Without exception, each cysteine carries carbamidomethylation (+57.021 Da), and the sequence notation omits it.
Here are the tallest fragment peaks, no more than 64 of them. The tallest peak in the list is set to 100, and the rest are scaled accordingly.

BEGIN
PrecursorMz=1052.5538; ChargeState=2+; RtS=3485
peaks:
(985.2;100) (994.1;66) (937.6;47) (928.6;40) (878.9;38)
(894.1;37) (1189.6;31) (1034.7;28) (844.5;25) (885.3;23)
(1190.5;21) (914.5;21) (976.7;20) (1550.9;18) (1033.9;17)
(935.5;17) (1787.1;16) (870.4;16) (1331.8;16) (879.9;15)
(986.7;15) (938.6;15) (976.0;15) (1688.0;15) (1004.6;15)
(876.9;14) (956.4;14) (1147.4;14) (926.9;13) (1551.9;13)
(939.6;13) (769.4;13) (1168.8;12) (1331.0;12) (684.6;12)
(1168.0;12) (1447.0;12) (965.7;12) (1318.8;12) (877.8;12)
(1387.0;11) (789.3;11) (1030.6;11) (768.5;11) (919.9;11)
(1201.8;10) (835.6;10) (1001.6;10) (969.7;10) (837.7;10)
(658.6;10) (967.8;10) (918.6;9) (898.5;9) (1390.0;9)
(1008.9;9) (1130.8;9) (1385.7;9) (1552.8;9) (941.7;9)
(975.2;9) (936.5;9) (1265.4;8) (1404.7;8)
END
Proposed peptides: {"GLNITSAESMADGAQKIVSLV": 0.70}
Ions assigned: y(6) at 658.6, b(8)-H2O or y(7)-H2O at 768.5, b(8)-NH3 at 769.4, b(18)++ at 894.1, y(9) at 914.5, b(19)++ at 937.6, y(19)++ at 967.8, b(20)-H2O++ at 985.2, b(10)-H2O at 986.7, b(20)++ at 994.1, b(10) at 1004.6, y(13) or b(14) at 1318.8, b(17) at 1688.0, b(18) at 1787.1

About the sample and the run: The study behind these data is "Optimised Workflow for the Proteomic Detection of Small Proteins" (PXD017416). The biological material was derived from Bacillus subtilis subsp. subtilis str. 168. The proteins were cleaved with trypsin. The data were collected using CID fragmentation. Fragments were measured at unit resolution, so match them within 0.5 m/z.